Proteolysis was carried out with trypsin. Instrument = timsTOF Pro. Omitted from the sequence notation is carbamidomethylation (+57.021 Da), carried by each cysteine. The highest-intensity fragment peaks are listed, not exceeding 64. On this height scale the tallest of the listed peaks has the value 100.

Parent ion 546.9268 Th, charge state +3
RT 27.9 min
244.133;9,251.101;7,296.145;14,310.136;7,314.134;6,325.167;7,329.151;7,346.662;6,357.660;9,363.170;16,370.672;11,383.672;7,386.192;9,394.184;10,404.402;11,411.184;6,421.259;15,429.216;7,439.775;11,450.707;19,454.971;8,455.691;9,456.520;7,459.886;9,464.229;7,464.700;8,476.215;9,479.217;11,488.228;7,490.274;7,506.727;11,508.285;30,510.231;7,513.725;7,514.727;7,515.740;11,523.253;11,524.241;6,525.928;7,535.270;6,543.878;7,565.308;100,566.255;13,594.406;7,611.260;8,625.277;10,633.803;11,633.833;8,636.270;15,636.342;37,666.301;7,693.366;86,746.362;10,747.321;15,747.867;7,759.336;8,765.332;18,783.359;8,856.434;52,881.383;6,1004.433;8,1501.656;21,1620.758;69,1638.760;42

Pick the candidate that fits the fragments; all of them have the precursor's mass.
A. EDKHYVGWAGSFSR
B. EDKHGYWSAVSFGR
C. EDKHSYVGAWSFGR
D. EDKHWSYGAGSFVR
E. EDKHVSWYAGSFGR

The answer is D.

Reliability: 99%
Interpreted peaks:
m/z 251.10: internal SY
m/z 421.26: y3
m/z 464.70: b7-H2O^2
m/z 490.27: y4-H2O
m/z 508.29: y4
m/z 510.23: b4
m/z 565.31: y5
m/z 566.26: b10^2
m/z 633.80: y11^2
m/z 636.34: y6
m/z 693.37: y7
m/z 746.36: y13-H2O^2
m/z 765.33: b6-H2O
m/z 856.43: y8
m/z 1638.76: precursor